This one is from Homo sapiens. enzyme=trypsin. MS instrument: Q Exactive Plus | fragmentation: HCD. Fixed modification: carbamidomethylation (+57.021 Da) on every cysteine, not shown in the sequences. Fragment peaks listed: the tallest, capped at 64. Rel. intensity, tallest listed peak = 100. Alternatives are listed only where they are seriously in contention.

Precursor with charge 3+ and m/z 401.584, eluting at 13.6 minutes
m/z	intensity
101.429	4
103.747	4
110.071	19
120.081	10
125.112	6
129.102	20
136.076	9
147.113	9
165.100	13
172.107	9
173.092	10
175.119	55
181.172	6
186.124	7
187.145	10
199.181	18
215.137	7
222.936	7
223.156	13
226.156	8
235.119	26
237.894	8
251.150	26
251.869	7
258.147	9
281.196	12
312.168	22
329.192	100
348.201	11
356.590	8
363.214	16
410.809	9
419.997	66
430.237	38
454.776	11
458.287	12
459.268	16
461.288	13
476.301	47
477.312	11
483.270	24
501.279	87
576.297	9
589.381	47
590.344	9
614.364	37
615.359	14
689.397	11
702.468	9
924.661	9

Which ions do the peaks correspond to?
175.119,y(1) +R
329.192,y(3) +PG
165.100,y(3)(2+)
430.237,y(4) +T
501.279,y(5) +A
614.364,y(6) +I
226.156,b(2) +KP
363.214,b(3) +H
476.301,b(4) +I
589.381,b(5) +I
702.468,b(6) +I
312.168,y(3)-NH3
483.270,y(5)-H2O
458.287,b(4)-H2O
459.268,b(4)-NH3
173.092,internal AT
223.156,internal HI-CO
235.119,internal PH
251.150,internal HI
348.201,internal PHI
461.288,internal PHII
110.071,imm. H

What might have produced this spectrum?
KPHIIIATPGR
How sure: 0.99
Next best: none found